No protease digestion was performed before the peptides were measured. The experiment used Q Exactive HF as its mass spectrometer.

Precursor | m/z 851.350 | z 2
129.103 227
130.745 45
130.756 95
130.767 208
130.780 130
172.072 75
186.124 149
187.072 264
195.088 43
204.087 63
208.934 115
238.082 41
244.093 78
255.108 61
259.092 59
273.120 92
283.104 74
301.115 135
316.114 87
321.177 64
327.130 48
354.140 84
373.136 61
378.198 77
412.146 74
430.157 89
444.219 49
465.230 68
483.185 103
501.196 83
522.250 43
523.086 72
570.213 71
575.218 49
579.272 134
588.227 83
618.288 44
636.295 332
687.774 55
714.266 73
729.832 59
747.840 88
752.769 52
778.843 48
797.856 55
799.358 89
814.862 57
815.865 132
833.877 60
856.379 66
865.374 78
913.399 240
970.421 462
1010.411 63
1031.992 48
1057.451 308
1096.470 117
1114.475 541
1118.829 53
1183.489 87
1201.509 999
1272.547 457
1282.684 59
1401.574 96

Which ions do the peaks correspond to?
- 321.177: y3
- 378.198: y4
- 465.230: y5
- 522.250: y6
- 579.272: y7
- 636.295: y8
- 799.358: y9
- 856.379: y10
- 913.399: y11
- 970.421: y12
- 1057.451: y13
- 1114.475: y14
- 1201.509: y15
- 1272.547: y16
- 1401.574: y17
- 172.072: b3
- 301.115: b4
- 430.157: b5
- 501.196: b6
- 588.227: b7
- 618.288: y8-H2O
- 1096.470: y14-H2O
- 1183.489: y15-H2O
- 283.104: b4-H2O
- 412.146: b5-H2O
- 483.185: b6-H2O
- 570.213: b7-H2O
- 714.266: b9-H2O
- 273.120: a4
- 186.124: int(GK)
- 187.072: int(GE)
- 244.093: int(GGE)
- 259.092: int(EE)
- 316.114: int(GEE)
- 373.136: int(GGEE)

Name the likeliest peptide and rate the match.
GGGEEASGSGGGYGGGSGKSS [almost certain]